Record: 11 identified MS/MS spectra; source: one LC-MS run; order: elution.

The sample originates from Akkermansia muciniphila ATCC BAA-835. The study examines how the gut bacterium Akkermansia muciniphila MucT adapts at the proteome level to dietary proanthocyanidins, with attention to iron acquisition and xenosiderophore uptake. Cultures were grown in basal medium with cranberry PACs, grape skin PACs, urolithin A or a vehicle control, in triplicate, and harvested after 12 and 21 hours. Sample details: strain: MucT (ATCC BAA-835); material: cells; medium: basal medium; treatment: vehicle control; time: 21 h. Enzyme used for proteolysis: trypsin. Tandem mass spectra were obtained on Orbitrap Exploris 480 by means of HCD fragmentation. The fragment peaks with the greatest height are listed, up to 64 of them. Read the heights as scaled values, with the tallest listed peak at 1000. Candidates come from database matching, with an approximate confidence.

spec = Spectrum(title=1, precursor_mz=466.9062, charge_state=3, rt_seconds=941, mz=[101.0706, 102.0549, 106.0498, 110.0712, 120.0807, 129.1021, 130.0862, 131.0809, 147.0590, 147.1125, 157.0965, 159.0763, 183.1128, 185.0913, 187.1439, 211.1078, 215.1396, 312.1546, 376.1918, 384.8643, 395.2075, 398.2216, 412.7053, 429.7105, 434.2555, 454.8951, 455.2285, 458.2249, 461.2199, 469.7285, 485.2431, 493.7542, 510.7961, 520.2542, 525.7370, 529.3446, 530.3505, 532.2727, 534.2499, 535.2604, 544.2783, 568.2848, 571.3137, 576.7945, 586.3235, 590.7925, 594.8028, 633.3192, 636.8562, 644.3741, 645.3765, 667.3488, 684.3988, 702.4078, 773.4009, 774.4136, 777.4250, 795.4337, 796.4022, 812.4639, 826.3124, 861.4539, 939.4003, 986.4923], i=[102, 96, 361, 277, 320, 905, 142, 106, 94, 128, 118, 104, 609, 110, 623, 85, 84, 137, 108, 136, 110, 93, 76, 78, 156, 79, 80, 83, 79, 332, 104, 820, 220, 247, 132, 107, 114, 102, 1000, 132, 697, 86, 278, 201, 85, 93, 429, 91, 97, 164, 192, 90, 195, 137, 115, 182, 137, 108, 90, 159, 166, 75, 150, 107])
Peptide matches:
  KIVCNEHNEIIS, probability 0.90
Elemental formula: C59H99N17O20S | Protein's organism: Akkermansia muciniphila | Measured neutral mass: 1397.697 Da | Order not fixed by the main ion series: K1-H7
Peaks accounted for:
534.2499 → b9++
106.0498 → y1
469.7285 → b8++
110.0712 → immonium H
525.7370 → b9-NH3++
102.0549 → immonium E
590.7925 → b10++
461.2199 → b8-NH3++
412.7053 → b7++

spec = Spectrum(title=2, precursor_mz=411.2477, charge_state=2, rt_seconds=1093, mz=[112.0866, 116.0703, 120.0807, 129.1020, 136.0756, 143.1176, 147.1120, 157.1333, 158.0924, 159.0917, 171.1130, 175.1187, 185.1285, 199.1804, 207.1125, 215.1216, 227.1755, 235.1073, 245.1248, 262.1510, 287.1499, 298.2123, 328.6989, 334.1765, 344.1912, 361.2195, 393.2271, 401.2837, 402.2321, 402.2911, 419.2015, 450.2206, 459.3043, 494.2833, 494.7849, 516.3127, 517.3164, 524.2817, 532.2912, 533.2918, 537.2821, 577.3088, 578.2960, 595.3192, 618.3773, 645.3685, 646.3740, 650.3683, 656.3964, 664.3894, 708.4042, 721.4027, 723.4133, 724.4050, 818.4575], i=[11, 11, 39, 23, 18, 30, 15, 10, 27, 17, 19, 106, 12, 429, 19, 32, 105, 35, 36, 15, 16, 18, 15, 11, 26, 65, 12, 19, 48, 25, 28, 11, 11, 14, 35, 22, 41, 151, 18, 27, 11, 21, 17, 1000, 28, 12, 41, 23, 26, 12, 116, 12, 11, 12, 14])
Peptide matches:
  LIAYVSR, probability 0.99
Elemental formula: C38H64N10O10 | Protein's organism: Akkermansia muciniphila | Measured neutral mass: 820.481 Da | Order not fixed by the main ion series: none
Peaks accounted for:
595.3192 → y5
199.1804 → a2
524.2817 → y4
708.4042 → y6
175.1187 → y1
227.1755 → b2
361.2195 → y3
245.1248 → y2-NH3
235.1073 → int(AY)
158.0924 → y1-NH3
344.1912 → y3-NH3
577.3088 → y5-H2O
207.1125 → int(AY-CO)
298.2123 → b3
136.0756 → immonium Y
578.2960 → y5-NH3
262.1510 → y2
185.1285 → int(IA)
112.0866 → immonium R-NH3
334.1765 → int(AYV)
157.1333 → int(IA-CO)

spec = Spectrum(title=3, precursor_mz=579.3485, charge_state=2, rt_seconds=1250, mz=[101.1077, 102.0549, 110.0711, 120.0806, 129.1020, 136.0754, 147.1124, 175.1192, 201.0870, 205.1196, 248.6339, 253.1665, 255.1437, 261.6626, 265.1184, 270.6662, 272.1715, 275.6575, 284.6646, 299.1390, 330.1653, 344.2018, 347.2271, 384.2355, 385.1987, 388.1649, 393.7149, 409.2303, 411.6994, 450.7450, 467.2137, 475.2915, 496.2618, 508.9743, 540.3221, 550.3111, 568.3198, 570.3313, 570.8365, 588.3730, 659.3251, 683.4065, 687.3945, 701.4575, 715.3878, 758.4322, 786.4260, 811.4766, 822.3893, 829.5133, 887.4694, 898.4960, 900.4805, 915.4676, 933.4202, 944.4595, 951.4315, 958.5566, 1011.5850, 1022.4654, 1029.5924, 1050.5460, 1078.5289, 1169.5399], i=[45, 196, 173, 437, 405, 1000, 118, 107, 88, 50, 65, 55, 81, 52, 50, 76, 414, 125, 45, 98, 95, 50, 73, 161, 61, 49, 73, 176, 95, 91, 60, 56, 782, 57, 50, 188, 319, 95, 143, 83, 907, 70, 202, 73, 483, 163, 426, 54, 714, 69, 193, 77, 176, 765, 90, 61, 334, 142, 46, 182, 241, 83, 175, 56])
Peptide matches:
  KAEQLLQSLK, probability 0.90
Elemental formula: C51H92N14O16 | Protein's organism: Akkermansia muciniphila | Measured neutral mass: 1156.682 Da | Order not fixed by the main ion series: none
Peaks accounted for:
129.1020 → y1-H2O
1029.5924 → y9
102.0549 → immonium E
570.8365 → precursor-NH3++
958.5566 → y8
147.1124 → y1
570.3313 → b5
588.3730 → y5
898.4960 → b8
347.2271 → y3
701.4575 → y6
683.4065 → b6
829.5133 → y7
475.2915 → y4
811.4766 → b7
1011.5850 → b9
101.1077 → a1
Probable second peptide in the scan: LRNPSFAEYYSHPR [z=3] - y1 175.1192, y2 272.1715, b3 384.2355, y3 409.2303, y4 496.2618, b5 568.3198, y5 659.3251, b6 715.3878, b7 786.4260, y6 822.3893, b8 915.4676, y7 951.4315, y8 1022.4654, b9 1078.5289, y9 1169.5399

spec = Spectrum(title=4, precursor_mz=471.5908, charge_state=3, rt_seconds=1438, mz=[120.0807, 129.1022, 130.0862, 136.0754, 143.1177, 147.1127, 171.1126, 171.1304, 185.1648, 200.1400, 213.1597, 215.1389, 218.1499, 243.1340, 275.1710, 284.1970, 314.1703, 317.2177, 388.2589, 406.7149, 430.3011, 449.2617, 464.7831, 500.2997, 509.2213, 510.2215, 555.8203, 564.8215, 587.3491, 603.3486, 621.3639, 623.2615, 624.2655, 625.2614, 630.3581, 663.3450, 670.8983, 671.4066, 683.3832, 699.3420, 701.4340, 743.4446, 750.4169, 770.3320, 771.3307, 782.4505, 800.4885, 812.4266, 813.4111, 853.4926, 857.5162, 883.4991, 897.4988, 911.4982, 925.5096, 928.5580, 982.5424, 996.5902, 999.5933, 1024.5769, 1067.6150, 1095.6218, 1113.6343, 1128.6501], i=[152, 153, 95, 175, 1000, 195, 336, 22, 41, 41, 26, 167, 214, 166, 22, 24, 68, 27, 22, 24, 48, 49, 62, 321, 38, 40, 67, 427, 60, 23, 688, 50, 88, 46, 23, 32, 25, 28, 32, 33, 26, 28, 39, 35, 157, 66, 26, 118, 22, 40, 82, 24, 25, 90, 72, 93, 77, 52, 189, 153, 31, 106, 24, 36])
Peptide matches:
  KTAAQYYAQLAGK, probability 0.85
  other, probability 0.15
Elemental formula: C64H101N17O19 | Protein's organism: Akkermansia muciniphila | Measured neutral mass: 1411.751 Da | Order not fixed by the main ion series: K1-Y6, A8-Q9, A11-G12
Peaks accounted for:
147.1127 → y1
136.0754 → immonium Y
129.1022 → y1-H2O
130.0862 → y1-NH3
587.3491 → y6
750.4169 → y7
663.3450 → b6
388.2589 → y4
275.1710 → y3
Probable second peptide in the scan: AVLEAAGVRDIVAK [z=3] - b2 171.1126, y2 218.1499, b3 284.1970, y3 317.2177, y4 430.3011, y6 701.4340, y8 857.5162, y9 928.5580, y10 999.5933, b11 1095.6218

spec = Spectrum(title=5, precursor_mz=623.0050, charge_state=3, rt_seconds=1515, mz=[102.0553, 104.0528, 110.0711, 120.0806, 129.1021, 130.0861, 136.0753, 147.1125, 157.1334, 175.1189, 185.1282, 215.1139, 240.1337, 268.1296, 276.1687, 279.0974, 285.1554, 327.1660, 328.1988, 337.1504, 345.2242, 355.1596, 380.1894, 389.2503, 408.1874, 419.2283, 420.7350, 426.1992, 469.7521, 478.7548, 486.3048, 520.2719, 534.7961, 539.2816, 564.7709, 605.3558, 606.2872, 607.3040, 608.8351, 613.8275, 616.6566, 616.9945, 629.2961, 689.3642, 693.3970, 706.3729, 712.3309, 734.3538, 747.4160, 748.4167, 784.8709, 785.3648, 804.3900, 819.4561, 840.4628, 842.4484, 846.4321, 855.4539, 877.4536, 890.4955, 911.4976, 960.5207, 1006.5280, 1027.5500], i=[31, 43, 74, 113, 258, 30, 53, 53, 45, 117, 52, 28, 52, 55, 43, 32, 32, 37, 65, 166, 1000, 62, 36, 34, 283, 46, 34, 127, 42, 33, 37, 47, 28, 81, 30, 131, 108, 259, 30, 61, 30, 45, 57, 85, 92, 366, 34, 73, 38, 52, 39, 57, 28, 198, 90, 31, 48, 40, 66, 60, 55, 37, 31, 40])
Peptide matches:
  IAAKLDQDTAFAAEFKK, probability 0.90
Elemental formula: C85H135N21O26 | Protein's organism: Akkermansia muciniphila | Measured neutral mass: 1865.993 Da | Order not fixed by the main ion series: A3-D8, A12-K16
Peaks accounted for:
129.1021 → y1-H2O
120.0806 → immonium F
693.3970 → y6
840.4628 → y7
877.4536 → y16++
911.4976 → y8
147.1125 → y1
185.1282 → b2
419.2283 → b8-H2O++
616.9945 → precursor-H2O+++
157.1334 → a2
469.7521 → b9-H2O++
855.4539 → b8
1027.5500 → b10
420.7350 → y7++
478.7548 → b9++
102.0553 → immonium E
130.0861 → y1-NH3

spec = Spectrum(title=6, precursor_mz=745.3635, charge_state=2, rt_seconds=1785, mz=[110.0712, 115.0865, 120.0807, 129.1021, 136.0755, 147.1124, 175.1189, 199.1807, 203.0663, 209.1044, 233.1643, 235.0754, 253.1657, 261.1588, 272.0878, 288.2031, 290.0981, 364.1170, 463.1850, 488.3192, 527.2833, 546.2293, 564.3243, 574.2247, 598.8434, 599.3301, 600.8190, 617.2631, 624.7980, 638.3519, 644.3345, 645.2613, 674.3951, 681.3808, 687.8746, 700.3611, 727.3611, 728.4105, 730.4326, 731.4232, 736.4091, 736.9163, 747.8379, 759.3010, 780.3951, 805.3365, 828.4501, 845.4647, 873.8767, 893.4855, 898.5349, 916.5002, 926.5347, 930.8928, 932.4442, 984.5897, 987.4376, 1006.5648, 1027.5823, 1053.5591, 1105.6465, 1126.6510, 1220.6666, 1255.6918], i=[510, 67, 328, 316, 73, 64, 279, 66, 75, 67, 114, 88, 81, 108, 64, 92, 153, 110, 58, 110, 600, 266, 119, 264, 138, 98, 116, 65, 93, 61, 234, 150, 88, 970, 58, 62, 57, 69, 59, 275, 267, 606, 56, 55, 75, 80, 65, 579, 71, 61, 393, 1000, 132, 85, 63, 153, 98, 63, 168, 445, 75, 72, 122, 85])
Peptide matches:
  SDSFHANGWSLIR, probability 0.99
Elemental formula: C66H96N20O20 | Protein's organism: Akkermansia muciniphila | Measured neutral mass: 1488.712 Da | Order not fixed by the main ion series: S1-D2, S10-L11
Peaks accounted for:
916.5002 → y8
527.2833 → y9++
845.4647 → y7
110.0712 → immonium H
1053.5591 → y9
120.0807 → immonium F
175.1189 → y1
731.4232 → y6
546.2293 → a5
574.2247 → b5
644.3345 → y11++
290.0981 → b3
645.2613 → b6
600.8190 → y10++
488.3192 → y4
288.2031 → y2
674.3951 → y5
203.0663 → b2
209.1044 → int(HA)
272.0878 → b3-H2O
759.3010 → b7

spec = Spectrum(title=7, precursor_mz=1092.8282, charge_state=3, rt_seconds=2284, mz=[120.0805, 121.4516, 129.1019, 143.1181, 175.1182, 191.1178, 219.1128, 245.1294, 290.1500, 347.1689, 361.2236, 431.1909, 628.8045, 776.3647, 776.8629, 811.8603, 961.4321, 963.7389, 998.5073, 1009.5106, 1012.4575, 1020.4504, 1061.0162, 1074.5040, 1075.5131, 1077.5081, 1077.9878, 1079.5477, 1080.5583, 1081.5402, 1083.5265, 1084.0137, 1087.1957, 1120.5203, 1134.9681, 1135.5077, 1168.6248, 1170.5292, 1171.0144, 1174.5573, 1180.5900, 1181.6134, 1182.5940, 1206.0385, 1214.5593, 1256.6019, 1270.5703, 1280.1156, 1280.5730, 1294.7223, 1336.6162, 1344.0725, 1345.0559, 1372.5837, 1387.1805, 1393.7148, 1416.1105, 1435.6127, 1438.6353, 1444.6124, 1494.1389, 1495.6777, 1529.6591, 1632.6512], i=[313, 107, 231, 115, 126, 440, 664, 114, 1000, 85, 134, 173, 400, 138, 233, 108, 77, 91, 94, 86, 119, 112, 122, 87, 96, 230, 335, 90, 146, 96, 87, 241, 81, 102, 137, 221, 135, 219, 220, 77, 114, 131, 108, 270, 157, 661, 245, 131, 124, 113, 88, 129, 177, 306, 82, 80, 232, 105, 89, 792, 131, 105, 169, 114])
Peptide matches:
  AFAVGSGFEAADMTGLEHNDPFYMQGCRVR, probability 0.90
Elemental formula: C142H210N40O44S3 | Protein's organism: Akkermansia muciniphila | Measured neutral mass: 3275.463 Da | Order not fixed by the main ion series: A1-F2, S6-F8, A11-D12, M13-T14, G15-E17, H18-D20, P21-Q25, C27-V29
Peaks accounted for:
290.1500 → b3
1444.6124 → y26++
219.1128 → b2
1256.6019 → y10
191.1178 → a2
628.8045 → y10++
120.0805 → immonium F
1372.5837 → b26++
1206.0385 → y21++
1270.5703 → y22++
1416.1105 → y25++
1077.5081 → y18++
1170.5292 → y20++
1529.6591 → y28++
1494.1389 → y27++
1344.0725 → b25++
175.1182 → y1
245.1294 → int(PF)
811.8603 → y13++
1435.6127 → y26-H2O++
961.4321 → y16++

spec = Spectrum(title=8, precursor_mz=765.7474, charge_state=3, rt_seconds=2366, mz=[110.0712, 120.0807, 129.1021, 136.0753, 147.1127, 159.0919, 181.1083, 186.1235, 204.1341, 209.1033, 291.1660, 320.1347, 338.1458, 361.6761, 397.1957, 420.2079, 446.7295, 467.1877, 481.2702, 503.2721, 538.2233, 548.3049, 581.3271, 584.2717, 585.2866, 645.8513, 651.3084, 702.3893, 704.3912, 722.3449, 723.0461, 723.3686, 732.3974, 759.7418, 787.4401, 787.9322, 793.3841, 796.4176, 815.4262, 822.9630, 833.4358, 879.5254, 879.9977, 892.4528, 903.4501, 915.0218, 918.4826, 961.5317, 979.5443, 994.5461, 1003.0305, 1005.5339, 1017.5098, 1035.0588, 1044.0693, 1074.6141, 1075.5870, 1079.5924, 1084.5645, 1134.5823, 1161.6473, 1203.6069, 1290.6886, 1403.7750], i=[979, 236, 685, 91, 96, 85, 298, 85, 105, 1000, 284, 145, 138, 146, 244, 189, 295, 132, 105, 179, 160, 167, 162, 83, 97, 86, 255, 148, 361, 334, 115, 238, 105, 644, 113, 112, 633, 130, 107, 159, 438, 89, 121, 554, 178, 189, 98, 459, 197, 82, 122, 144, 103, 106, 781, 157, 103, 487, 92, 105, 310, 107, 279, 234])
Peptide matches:
  HAEEALAAVLESIKEGVKESGK, probability 0.99
Elemental formula: C99H167N27O35 | Protein's organism: Akkermansia muciniphila | Measured neutral mass: 2294.220 Da | Order not fixed by the main ion series: G16-V17
Peaks accounted for:
209.1033 → b2
110.0712 → immonium H
1044.0693 → y20++
129.1021 → y1-H2O
759.7418 → precursor-H2O+++
793.3841 → b8
892.4528 → b9
1079.5924 → y21++
961.5317 → y9
833.4358 → y8
704.3912 → y7
722.3449 → b7
1161.6473 → y11
181.1083 → a2
446.7295 → b9++
291.1660 → y3
1290.6886 → y12
651.3084 → b6
397.1957 → b8++
1403.7750 → y13
979.5443 → y19++
915.0218 → y18++
420.2079 → y4
503.2721 → b10++
548.3049 → y5
581.3271 → y11++
538.2233 → b5
822.9630 → y16++
1074.6141 → y10
702.3893 → y13++
361.6761 → b7++
320.1347 → b3-H2O
1005.5339 → b10
338.1458 → b3
467.1877 → b4
796.4176 → b15++
1003.0305 → b19++
787.4401 → y15++
815.4262 → y8-H2O
1203.6069 → b12-H2O
1035.0588 → y20-H2O++
204.1341 → y2
481.2702 → y9++
1134.5823 → b11
147.1127 → y1
645.8513 → y12++
186.1235 → y2-H2O

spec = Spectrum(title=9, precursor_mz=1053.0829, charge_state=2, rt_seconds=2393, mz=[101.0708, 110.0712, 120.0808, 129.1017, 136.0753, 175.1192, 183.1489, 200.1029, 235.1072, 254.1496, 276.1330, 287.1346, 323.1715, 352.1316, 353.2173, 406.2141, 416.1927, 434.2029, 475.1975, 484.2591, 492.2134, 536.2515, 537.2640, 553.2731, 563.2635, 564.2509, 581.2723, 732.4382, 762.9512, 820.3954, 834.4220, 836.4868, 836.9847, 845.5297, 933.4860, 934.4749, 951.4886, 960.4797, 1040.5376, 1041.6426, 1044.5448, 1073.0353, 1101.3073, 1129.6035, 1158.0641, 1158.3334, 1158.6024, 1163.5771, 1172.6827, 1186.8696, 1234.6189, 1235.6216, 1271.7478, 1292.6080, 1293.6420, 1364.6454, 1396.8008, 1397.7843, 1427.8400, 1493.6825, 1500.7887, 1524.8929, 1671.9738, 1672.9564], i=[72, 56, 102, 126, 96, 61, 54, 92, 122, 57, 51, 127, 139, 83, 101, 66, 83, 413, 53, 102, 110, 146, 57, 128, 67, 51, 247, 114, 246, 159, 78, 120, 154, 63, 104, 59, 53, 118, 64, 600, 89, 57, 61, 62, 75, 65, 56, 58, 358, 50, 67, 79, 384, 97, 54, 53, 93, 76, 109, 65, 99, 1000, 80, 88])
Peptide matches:
  FSAQFPGVVMPVITSQLRK, probability 0.99
Elemental formula: C97H157N25O25S | Protein's organism: Akkermansia muciniphila | Measured neutral mass: 2104.151 Da | Order not fixed by the main ion series: F1-S2, A3-Q4, G7-V8, P11-V12, T14-K19
Peaks accounted for:
1524.8929 → y14
1041.6426 → y9
434.2029 → b4
1271.7478 → y11
1172.6827 → y10
581.2723 → b5
762.9512 → y14++
836.9847 → y15++ isotope
287.1346 → int(SAQ)
129.1017 → y1-H2O
235.1072 → b2
836.4868 → y15++
732.4382 → y6
1427.8400 → y13
933.4860 → b9
484.2591 → int(PGVVM)
120.0808 → immonium F
353.2173 → int(PGVV)
200.1029 → int(AQ)
416.1927 → b4-H2O
1671.9738 → y15
834.4220 → b8
101.0708 → immonium Q
563.2635 → b5-H2O
845.5297 → y7
254.1496 → int(PGV)
564.2509 → b5-NH3
276.1330 → int(QF)

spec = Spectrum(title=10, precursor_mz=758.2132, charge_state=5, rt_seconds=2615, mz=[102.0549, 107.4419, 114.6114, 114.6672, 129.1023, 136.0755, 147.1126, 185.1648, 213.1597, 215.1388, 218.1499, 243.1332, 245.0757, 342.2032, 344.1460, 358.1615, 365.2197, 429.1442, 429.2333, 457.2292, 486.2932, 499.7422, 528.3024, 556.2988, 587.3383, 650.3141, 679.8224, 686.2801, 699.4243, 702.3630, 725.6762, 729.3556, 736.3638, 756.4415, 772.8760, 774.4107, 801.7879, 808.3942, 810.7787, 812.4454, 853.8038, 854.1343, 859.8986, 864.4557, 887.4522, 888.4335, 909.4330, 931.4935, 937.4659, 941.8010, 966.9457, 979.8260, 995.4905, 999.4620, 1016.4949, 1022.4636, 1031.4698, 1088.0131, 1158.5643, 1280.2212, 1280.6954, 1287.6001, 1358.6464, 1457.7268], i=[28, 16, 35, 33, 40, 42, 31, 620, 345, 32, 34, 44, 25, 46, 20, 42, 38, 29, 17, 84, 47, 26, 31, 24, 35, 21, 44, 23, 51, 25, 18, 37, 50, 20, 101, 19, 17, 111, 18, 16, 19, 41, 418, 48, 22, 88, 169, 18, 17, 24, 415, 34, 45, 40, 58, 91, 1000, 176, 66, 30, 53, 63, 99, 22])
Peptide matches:
  MNKVLIPTKLSDVAANTLKTAGYEVIQDADTPLEK, probability 0.90
Elemental formula: C167H280N42O55S | Protein's organism: Akkermansia muciniphila | Measured neutral mass: 3786.030 Da | Order not fixed by the main ion series: M1-I6, P7-G22, V25-I26, D28-A29, P32-E34
Peaks accounted for:
888.4335 → y8
1016.4949 → y9
699.4243 → b6
486.2932 → y4
136.0755 → immonium Y
854.1343 → b24+++ isotope
999.4620 → y9-NH3
129.1023 → y1-H2O
587.3383 → y5
147.1126 → y1
1280.2212 → b24++
102.0549 → immonium E
499.7422 → y9-H2O++
702.3630 → y6
756.4415 → b22+++
853.8038 → b24+++
810.7787 → b23+++
Probable second peptide in the scan: VLEDVCASVAEYMKNQEFAK [z=3] - b2 213.1597, y2 218.1499, b3 342.2032, y3 365.2197, b4 457.2292, b5 556.2988, y6 736.3638, y7 864.4557, y9 1158.5643, y10 1287.6001, y11 1358.6464

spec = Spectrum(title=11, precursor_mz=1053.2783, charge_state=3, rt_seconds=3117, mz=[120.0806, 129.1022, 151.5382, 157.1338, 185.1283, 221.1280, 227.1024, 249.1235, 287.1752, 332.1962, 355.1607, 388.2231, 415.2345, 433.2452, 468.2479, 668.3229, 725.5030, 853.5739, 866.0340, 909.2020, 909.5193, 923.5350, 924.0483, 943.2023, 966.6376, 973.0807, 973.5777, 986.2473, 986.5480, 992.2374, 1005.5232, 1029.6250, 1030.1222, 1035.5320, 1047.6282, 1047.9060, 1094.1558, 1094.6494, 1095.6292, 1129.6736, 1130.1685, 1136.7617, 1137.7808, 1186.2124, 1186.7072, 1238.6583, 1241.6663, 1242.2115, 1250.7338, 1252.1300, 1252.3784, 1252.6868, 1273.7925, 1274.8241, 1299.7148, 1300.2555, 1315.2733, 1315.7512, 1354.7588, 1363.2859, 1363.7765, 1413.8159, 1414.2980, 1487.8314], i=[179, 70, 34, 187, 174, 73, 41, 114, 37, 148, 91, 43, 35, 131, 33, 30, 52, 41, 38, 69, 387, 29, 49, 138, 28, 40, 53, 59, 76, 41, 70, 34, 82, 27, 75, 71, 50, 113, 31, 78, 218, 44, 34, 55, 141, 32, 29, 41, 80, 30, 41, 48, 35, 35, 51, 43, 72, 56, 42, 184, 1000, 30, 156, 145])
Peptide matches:
  AIFTPEQLAELVDSIKEHGIIQPLIVRK, probability 0.90
Elemental formula: C145H241N37O41 | Protein's organism: Akkermansia muciniphila | Measured neutral mass: 3156.813 Da | Order not fixed by the main ion series: A1-I2, P5-Q7, S14-E17, G19-I20, P23-K28
Peaks accounted for:
157.1338 → a2
1363.2859 → y24++
120.0806 → immonium F
185.1283 → b2
332.1962 → b3
1186.7072 → y21++ isotope
433.2452 → b4
1094.6494 → y19++ isotope
355.1607 → int(PEQ)
1129.6736 → y20++
129.1022 → y1-H2O
1186.2124 → y21++
973.5777 → y17++ isotope
725.5030 → y6
1094.1558 → y19++
1136.7617 → y10
1354.7588 → y24-NH3++
853.5739 → y7
973.0807 → y17++
866.0340 → y15++
415.2345 → b4-H2O
1273.7925 → y11
1029.6250 → y18++
468.2479 → int(PEQL)
668.3229 → int(PEQLAE)
1413.8159 → y25++
923.5350 → y16++
966.6376 → y8